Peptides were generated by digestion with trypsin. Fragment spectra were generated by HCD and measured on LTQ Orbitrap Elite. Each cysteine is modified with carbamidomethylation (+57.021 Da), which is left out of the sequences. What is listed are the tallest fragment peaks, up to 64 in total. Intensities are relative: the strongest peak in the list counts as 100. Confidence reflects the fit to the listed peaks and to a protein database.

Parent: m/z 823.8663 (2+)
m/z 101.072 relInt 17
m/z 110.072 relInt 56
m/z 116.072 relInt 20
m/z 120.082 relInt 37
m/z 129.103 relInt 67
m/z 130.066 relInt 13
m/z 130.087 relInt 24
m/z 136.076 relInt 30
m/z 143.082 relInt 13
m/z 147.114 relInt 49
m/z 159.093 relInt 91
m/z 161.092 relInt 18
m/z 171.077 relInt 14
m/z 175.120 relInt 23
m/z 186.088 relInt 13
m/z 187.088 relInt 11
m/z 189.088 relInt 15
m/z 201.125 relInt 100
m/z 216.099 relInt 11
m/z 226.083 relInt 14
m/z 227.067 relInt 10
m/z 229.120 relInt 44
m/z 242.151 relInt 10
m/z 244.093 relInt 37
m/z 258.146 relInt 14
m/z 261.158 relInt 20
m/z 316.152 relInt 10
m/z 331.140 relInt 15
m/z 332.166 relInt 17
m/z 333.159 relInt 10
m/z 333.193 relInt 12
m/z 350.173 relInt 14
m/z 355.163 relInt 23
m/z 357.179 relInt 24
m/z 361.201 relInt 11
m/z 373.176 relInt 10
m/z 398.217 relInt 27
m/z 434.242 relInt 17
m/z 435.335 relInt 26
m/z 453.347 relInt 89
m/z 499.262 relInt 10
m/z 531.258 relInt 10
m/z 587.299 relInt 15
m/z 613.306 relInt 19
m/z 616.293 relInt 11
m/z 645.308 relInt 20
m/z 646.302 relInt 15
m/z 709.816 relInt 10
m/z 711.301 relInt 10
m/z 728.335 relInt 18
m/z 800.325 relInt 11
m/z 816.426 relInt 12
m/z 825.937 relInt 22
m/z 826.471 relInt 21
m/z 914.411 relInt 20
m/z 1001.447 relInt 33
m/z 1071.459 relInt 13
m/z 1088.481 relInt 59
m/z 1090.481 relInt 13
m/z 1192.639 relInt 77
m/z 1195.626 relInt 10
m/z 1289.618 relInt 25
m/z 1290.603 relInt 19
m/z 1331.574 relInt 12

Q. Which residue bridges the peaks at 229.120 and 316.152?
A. The match is serine (S): gap 87.032, residue mass 87.032.

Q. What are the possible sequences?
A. DLSGWSSWDNTHNK (prob. 0.99)

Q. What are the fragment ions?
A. 110.07 immonium H | 129.10 y1-H2O | 130.09 y1-NH3 | 147.11 y1 | 159.09 immonium W | 201.13 a2 | 216.10 NT internal | 229.12 b2 | 258.15 LSG internal | 261.16 y2 | 316.15 b3 | 331.14 SGW internal | 355.16 b4-H2O | 373.18 b4 | 398.22 y3 | 499.26 y4 | 613.31 y5 | 709.82 y12++ | 711.30 y6-NH3 | 728.34 y6 | 914.41 y7 | 1001.45 y8 | 1071.46 y9-NH3 | 1088.48 y9 | 1331.57 y11

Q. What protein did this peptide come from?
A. Membrane insertase (CAALFM_C504620CA, A0A1D8PP09), residues 148 to 161.

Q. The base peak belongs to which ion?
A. That peak, m/z 201.125, is a2: the first 2 residues (DL), charge 1+, minus CO.

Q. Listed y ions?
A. y1, y2, y3, y4, y5, y6, y7, y8, y9, y11 and y12.